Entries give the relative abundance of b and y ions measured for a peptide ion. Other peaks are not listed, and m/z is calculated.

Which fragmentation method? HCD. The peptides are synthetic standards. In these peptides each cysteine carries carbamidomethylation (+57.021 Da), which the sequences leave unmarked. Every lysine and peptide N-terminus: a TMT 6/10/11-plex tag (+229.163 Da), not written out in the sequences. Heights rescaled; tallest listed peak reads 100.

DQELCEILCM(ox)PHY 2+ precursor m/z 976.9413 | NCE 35
319.1401: 74.0 = y2
345.1971: 32.0 = b1
416.1928: 92.0 = y3
473.2557: 14.0 = b2
602.2983: 41.0 = b3
715.3824: 41.0 = b4
723.2589: 5.0 = y5
836.3430: 3.0 = y6
875.4130: 27.0 = b5
886.4044: 6.0 = b12^2
949.4270: 1.0 = y7
1004.4556: 100.0 = b6
1117.5397: 62.0 = b7
1230.6238: 38.0 = b8
1390.6544: 20.0 = b9
1537.6898: 3.0 = b10

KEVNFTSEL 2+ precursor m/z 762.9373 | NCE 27
261.1445: 2.0 = y2
348.1765: 3.0 = y3
449.2242: 2.0 = y4
465.2946: 12.0 = b4^2
538.8289: 24.0 = b5^2
587.4281: 3.0 = b1
589.3527: 52.0 = b6^2
596.2926: 1.0 = y5
632.8687: 36.0 = b7^2
697.3900: 100.0 = b8^2
710.3356: 1.0 = y6
716.4707: 3.0 = b2
815.5391: 4.0 = b3
929.5820: 4.0 = b4
1076.6505: 4.0 = b5
1177.6981: 3.0 = b6
1264.7301: 2.0 = b7

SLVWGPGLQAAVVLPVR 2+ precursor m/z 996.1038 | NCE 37
175.1190: 15.0 = y1
317.2022: 43.0 = b1
371.2401: 18.0 = y3
430.2863: 88.0 = b2
484.3242: 9.0 = y4
529.3547: 100.0 = b3
583.3926: 7.0 = y5
610.3797: 2.0 = y12^2
682.4610: 4.0 = y6
715.4340: 29.0 = b4
753.4981: 6.0 = y7
772.4555: 27.0 = b5
824.5353: 8.0 = y8
926.5297: 7.0 = b7
952.5938: 9.0 = y9
1039.6138: 5.0 = b8
1065.6779: 3.0 = y10
1122.6993: 4.0 = y11
1167.6724: 3.0 = b9
1219.7521: 27.0 = y12
1238.7095: 2.0 = b10
1276.7736: 49.0 = y13
1309.7466: 3.0 = b11
1408.8149: 3.0 = b12
1462.8529: 42.0 = y14
1507.8834: 2.0 = b13
1561.9213: 12.0 = y15
1620.9675: 1.0 = b14
1675.0054: 4.0 = y16
1817.0886: 1.0 = b16

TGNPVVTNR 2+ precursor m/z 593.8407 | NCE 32
175.1190: 87.0 = y1
289.1619: 8.0 = y2
331.2179: 29.0 = b1
388.2393: 16.0 = b2
390.2096: 10.0 = y3
489.2780: 9.0 = y4
502.2823: 100.0 = b3
588.3464: 8.0 = y5
599.3350: 10.0 = b4
685.3992: 67.0 = y6
698.4034: 83.0 = b5
797.4719: 85.0 = b6
799.4421: 12.0 = y7
856.4636: 61.0 = y8
898.5195: 36.0 = b7
1012.5625: 54.0 = b8

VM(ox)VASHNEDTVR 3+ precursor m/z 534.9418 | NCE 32
175.1190: 27.0 = y1
329.2386: 9.0 = b1
375.2350: 35.0 = y3
435.7068: 47.0 = y7^2
476.2740: 22.0 = b2
479.2229: 18.0 = y8^2
490.2620: 20.0 = y4
492.7603: 24.0 = b7^2
514.7414: 4.0 = y9^2
557.2816: 8.0 = b8^2
564.2756: 2.0 = y10^2
575.3424: 32.0 = b3
614.7951: 22.0 = b9^2
619.3046: 42.0 = y5
637.7933: 3.0 = y11^2
646.3796: 30.0 = b4
665.3190: 8.0 = b10^2
733.3475: 100.0 = y6
870.4064: 20.0 = y7
957.4385: 26.0 = y8
1028.4756: 6.0 = y9

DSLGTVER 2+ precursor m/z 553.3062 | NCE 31
175.1190: 100.0 = y1
304.1616: 3.0 = y2
345.1971: 36.0 = b1
432.2292: 12.0 = b2
504.2776: 2.0 = y4
545.3132: 18.0 = b3
561.2991: 12.0 = y5
602.3347: 15.0 = b4
674.3832: 9.0 = y6
703.3824: 52.0 = b5
761.4152: 49.0 = y7
802.4508: 41.0 = b6
931.4934: 66.0 = b7

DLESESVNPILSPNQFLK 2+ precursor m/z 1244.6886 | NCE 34
345.1971: 50.0 = b1
376.2757: 81.0 = y1
458.2812: 28.0 = b2
489.3598: 38.0 = y2
587.3238: 57.0 = b3
636.4282: 31.0 = y3
674.3558: 24.0 = b4
693.4213: 2.0 = y10^2
764.4868: 16.0 = y4
803.3984: 57.0 = b5
878.5297: 8.0 = y5
890.4305: 72.0 = b6
975.5825: 100.0 = y6
989.4989: 48.0 = b7
1062.6145: 73.0 = y7
1103.5417: 97.0 = b8
1175.6986: 33.0 = y8
1200.5946: 12.0 = b9
1288.7826: 5.0 = y9
1313.6786: 23.0 = b10
1385.8354: 42.0 = y10
1426.7627: 15.0 = b11
1499.8783: 15.0 = y11
1513.7947: 8.0 = b12
1598.9468: 2.0 = y12
1685.9788: 4.0 = y13
1902.0533: 1.0 = y15

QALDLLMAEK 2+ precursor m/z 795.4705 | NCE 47
358.2288: 76.0 = b1
376.2757: 29.0 = y1
429.2659: 45.0 = b2
505.3183: 13.0 = y2
542.3500: 15.0 = b3
576.3555: 15.0 = y3
657.3769: 100.0 = b4
707.3959: 12.0 = y4
770.4610: 26.0 = b5
820.4800: 5.0 = y5
883.5450: 11.0 = b6
933.5640: 3.0 = y6
1014.5855: 2.0 = b7
1048.5909: 2.0 = y7
1085.6227: 1.0 = b8

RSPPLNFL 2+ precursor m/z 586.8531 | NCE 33
132.1019: 6.0 = y1
279.1703: 34.0 = y2
334.2081: 8.0 = b4^2
386.2713: 12.0 = b1
390.7501: 17.0 = b5^2
393.2133: 3.0 = y3
447.7716: 100.0 = b6^2
473.3033: 17.0 = b2
521.3058: 66.0 = b7^2
570.3561: 2.0 = b3
603.3501: 5.0 = y5
700.4028: 37.0 = y6
780.4929: 15.0 = b5
787.4349: 2.0 = y7
894.5359: 28.0 = b6
1041.6042: 3.0 = b7